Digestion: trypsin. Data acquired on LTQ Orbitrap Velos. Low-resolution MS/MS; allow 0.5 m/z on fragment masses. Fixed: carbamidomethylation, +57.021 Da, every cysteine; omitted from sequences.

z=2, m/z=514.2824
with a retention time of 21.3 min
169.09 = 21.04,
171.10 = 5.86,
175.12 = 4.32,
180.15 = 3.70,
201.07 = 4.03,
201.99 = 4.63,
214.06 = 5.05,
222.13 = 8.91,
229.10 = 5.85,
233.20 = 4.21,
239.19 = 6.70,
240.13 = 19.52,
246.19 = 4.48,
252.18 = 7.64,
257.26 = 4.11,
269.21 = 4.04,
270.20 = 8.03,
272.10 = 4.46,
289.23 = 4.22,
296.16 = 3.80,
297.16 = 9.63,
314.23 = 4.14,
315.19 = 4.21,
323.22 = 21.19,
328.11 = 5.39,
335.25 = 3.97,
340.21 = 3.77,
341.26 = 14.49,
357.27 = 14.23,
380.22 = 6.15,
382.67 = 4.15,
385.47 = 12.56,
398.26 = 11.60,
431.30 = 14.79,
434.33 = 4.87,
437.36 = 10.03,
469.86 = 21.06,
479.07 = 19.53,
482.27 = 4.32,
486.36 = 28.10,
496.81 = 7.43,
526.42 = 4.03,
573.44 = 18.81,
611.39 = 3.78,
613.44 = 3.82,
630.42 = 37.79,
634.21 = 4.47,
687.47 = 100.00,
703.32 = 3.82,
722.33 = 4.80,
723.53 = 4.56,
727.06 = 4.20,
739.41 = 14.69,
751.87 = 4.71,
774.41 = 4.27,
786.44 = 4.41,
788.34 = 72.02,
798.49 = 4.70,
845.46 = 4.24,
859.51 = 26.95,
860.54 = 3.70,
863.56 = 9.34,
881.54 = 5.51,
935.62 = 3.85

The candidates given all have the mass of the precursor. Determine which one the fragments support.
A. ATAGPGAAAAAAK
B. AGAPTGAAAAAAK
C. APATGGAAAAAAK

The answer is C. For the b and y ions, the match counts are 11 for A, 11 for B and 16 for C.

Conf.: 0.99
Fragment assignments:
y3 289.23
y5 431.30
y7 573.44
y8 630.42
y9 687.47
y10 788.34
y11 859.51
y12²⁺ 479.07
b2 169.09
b3 240.13
b4 341.26
b5 398.26
b7 526.42
b10 739.41
b12 881.54
y8-NH3 613.44
y12-H2O²⁺ 469.86
b3-H2O 222.13
b4-H2O 323.22
b5-H2O 380.22
b6-H2O 437.36
b12-H2O 863.56
y11 13C 860.54